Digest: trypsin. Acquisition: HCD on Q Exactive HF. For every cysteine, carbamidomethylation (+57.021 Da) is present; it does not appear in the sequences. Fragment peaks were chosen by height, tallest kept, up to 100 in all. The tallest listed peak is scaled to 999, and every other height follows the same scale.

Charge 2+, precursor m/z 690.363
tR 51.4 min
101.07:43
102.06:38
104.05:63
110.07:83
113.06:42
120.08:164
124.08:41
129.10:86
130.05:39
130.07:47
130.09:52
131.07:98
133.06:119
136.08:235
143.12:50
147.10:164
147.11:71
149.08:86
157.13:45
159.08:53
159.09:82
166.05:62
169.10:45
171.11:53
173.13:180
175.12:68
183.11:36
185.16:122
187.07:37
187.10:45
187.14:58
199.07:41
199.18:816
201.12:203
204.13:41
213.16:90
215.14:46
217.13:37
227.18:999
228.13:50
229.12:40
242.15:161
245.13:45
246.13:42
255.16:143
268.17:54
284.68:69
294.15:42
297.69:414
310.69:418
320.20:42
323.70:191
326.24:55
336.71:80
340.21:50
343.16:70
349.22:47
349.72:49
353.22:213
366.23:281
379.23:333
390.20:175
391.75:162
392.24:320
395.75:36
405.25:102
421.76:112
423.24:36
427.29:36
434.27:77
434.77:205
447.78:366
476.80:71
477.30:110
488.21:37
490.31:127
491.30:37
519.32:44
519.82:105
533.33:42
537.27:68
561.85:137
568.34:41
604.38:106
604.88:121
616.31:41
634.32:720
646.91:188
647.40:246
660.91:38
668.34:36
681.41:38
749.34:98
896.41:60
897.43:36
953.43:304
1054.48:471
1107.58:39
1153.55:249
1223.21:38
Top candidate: ILVTGFDPFGGEK - confident, 99%
Modified residues: none | Elemental formula: C65H98N14O19 | Monoisotopic mass: 1378.7133 Da | Intensity explained: 35% | Order not fixed by the main ion series: G10-E12
Peak assignments:
147.11	y1
390.20	y4
537.27	y5
634.32	y6
749.34	y7
896.41	y8
953.43	y9
1054.48	y10
1153.55	y11
227.18	b2
326.24	b3
427.29	b4
129.10	y1-H2O
130.09	y1-NH3
616.31	y6-H2O
199.18	a2
488.21	int PFGGE
102.06	imm E
120.08	imm F